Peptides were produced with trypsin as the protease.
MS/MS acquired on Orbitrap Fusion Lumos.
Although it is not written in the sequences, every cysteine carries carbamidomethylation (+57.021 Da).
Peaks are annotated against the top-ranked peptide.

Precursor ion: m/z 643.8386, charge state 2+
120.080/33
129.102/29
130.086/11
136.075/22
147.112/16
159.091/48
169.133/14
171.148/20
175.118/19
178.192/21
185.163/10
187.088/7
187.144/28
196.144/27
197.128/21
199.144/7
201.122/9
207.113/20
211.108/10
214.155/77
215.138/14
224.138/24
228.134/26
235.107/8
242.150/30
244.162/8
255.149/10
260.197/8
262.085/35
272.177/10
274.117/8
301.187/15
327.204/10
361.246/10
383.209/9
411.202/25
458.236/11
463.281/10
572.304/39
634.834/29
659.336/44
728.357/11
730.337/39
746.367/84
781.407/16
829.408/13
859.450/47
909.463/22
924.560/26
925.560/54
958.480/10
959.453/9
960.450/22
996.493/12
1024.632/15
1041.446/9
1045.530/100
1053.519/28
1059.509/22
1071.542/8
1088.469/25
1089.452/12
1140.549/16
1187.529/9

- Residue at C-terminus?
  Lysine, K.

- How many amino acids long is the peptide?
  12 amino acid residues.

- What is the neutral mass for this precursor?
  Neutral mass = 2 × (m/z − 1.00728) = 1285.663 Da.

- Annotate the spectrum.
  129.10,y_1-H2O
130.09,y_1-NH3
147.11,y_1
159.09,Imm-W
201.12,internal LS
214.16,a_2
224.14,b_2-H2O
242.15,b_2
244.16,y_2
301.19,y_3
411.20,b_3-NH3
572.30,y_6
634.83,prec-H2O^2+
659.34,y_7
728.36,y_8-H2O
746.37,y_8
859.45,y_9
1045.53,y_10

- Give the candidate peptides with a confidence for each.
  QIWLSSPSSGPK
Confidence: 99%

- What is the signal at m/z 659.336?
  Identity of m/z 659.336: y_7 - the last 7 residues (SPSSGPK), charge 1+.

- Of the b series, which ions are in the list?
  b2.